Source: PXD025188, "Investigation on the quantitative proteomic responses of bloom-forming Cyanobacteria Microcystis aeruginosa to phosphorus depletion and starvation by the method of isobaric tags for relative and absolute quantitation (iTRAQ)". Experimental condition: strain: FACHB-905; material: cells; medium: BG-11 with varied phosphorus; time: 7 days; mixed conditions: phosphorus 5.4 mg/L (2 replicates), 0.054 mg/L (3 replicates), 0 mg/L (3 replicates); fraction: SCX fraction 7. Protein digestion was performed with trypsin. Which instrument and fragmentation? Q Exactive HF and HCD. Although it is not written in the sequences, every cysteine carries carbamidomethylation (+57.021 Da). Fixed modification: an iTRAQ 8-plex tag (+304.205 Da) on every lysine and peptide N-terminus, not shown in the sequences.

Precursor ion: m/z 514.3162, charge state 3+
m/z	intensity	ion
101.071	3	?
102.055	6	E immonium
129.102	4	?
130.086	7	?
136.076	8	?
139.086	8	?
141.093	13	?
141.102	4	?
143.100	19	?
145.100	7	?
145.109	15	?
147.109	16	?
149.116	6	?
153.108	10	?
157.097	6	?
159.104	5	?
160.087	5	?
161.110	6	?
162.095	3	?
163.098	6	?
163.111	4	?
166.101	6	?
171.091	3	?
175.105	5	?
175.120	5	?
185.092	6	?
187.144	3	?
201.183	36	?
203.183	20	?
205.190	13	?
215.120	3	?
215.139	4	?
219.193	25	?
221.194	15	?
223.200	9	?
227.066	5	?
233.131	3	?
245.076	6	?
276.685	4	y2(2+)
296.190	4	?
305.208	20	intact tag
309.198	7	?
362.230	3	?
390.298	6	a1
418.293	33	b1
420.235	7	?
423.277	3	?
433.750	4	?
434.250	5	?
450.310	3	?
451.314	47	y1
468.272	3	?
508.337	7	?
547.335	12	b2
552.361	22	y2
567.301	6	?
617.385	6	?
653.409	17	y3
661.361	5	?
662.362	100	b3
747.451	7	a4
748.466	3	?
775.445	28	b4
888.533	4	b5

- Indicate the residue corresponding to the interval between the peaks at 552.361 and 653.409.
  Subtraction gives 101.048, which matches the residue mass of threonine (T) (101.048).

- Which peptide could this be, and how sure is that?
  IEDLLTTK (confidence 0.99)

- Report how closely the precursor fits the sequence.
  Theoretical m/z 514.3184; mass error -4.3 ppm.